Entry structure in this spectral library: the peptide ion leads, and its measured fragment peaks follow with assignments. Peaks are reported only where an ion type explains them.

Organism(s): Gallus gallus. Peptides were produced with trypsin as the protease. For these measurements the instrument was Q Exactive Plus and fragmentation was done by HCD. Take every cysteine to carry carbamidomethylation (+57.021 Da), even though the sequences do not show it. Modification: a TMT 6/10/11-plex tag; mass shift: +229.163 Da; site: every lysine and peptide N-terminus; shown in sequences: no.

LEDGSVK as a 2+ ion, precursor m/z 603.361
mz:230.170 int:999 "intact tag"
mz:315.258 int:119 "a1"
mz:343.253 int:265 "b1"
mz:376.276 int:508 "y1"
mz:472.298 int:147 "b2"
mz:475.344 int:122 "y2"
mz:587.321 int:435 "b3"
mz:594.353 int:134 "precursor-H2O^2"
mz:619.395 int:455 "y4"
mz:644.346 int:57 "b4"
mz:731.375 int:131 "b5"
mz:734.419 int:151 "y5"
mz:802.444 int:58 "a6"
mz:830.440 int:101 "b6"
mz:863.460 int:172 "y6"
Certainty: confident

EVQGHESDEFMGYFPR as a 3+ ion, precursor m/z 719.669
mz:102.055 int:40 "imm. E"
mz:110.071 int:999 "imm. H"
mz:112.087 int:24 "imm. R-NH3"
mz:120.081 int:102 "imm. F"
mz:136.076 int:56 "imm. Y"
mz:158.092 int:24 "y1-NH3"
mz:167.092 int:169 "GH-CO internal"
mz:175.119 int:65 "y1"
mz:195.088 int:42 "GH internal"
mz:230.170 int:78 "intact tag"
mz:239.114 int:24 "HE-CO internal"
mz:255.145 int:219 "y2-NH3"
mz:267.108 int:47 "HE internal"
mz:272.171 int:152 "y2"
mz:324.132 int:23 "GHE internal"
mz:331.216 int:46 "a1"
mz:332.111 int:24 "ESD internal"
mz:352.134 int:27 "MGY internal"
mz:359.212 int:158 "b1"
mz:390.713 int:359 "b5^2"
mz:402.213 int:55 "y3-NH3"
mz:419.239 int:58 "y3"
mz:430.286 int:46 "a2"
mz:446.228 int:28 "b6-H2O^2"
mz:455.234 int:336 "b6^2"
mz:458.280 int:156 "b2"
mz:489.746 int:46 "b7-H2O^2"
mz:498.749 int:103 "b7^2"
mz:547.258 int:111 "b8-H2O^2"
mz:556.263 int:408 "b8^2"
mz:558.343 int:41 "a3"
mz:582.302 int:46 "y4"
mz:586.339 int:341 "b3"
mz:611.777 int:63 "b9-H2O^2"
mz:615.366 int:39 "a4"
mz:620.785 int:274 "b9^2"
mz:626.339 int:25 "b4-NH3"
mz:639.324 int:235 "y5"
mz:643.360 int:684 "b4"
mz:694.319 int:83 "b10^2"
mz:713.660 int:33 "precursor-H2O^3"
mz:713.998 int:55 "precursor-NH3^3"
mz:752.427 int:52 "a5"
mz:770.363 int:218 "y6"
mz:780.422 int:75 "b5"
mz:788.348 int:46 "b12^2"
mz:917.433 int:191 "y7"
mz:1028.464 int:45 "y8-H2O"
mz:1046.473 int:195 "y8"
mz:1161.502 int:115 "y9"
mz:1230.527 int:24 "y10-H2O"
mz:1248.533 int:292 "y10"
mz:1359.567 int:46 "y11-H2O"
mz:1377.573 int:142 "y11"
Certainty: confident

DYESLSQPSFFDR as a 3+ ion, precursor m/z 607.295
mz:101.071 int:206 "imm. Q"
mz:102.055 int:105 "imm. E"
mz:112.087 int:70 "imm. R-NH3"
mz:120.081 int:356 "imm. F"
mz:136.076 int:117 "imm. Y"
mz:157.097 int:100 "PS-CO internal"
mz:158.092 int:55 "y1-NH3"
mz:167.081 int:73 "PS-H2O internal"
mz:173.129 int:52 "SL-CO internal"
mz:175.119 int:569 "y1"
mz:185.092 int:128 "PS internal"
mz:201.123 int:91 "SL internal"
mz:216.098 int:117 "SQ internal"
mz:230.170 int:370 "intact tag"
mz:235.107 int:76 "SF internal"
mz:273.119 int:94 "y2-NH3"
mz:314.149 int:72 "PSF-H2O internal"
mz:332.160 int:56 "PSF internal"
mz:345.198 int:219 "b1"
mz:384.686 int:59 "y6^2"
mz:420.187 int:68 "y3-NH3"
mz:437.210 int:169 "y3"
mz:439.712 int:94 "y7-H2O^2"
mz:480.263 int:77 "a2"
mz:508.263 int:233 "b2"
mz:584.280 int:165 "y4"
mz:609.306 int:111 "a3"
mz:637.302 int:615 "b3"
mz:671.308 int:336 "y5"
mz:696.337 int:214 "a4"
mz:706.323 int:501 "b4-H2O"
mz:724.334 int:997 "b4"
mz:750.356 int:60 "y6-H2O"
mz:751.344 int:74 "y6-NH3"
mz:768.365 int:999 "y6"
mz:809.426 int:112 "a5"
mz:837.417 int:252 "b5"
mz:879.390 int:107 "y7-NH3"
mz:896.429 int:79 "y7"
mz:906.445 int:189 "b6-H2O"
mz:924.449 int:85 "b6"
mz:983.454 int:117 "y8"
mz:1034.486 int:51 "b7-H2O"
mz:1052.498 int:53 "b7"
Certainty: confident

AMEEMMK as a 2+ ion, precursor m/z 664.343
mz:230.170 int:999 "intact tag"
mz:273.212 int:196 "a1"
mz:301.208 int:322 "b1"
mz:376.275 int:345 "y1"
mz:390.132 int:49 "MEE internal"
mz:432.249 int:150 "b2"
mz:507.317 int:161 "y2"
mz:533.298 int:56 "a3"
mz:561.289 int:164 "b3"
mz:638.359 int:153 "y3"
mz:655.343 int:68 "precursor-H2O^2"
mz:690.331 int:305 "b4"
mz:767.399 int:133 "y4"
mz:821.375 int:249 "b5"
mz:896.440 int:125 "y5"
mz:952.416 int:137 "b6"
mz:1027.482 int:207 "y6"
Certainty: confident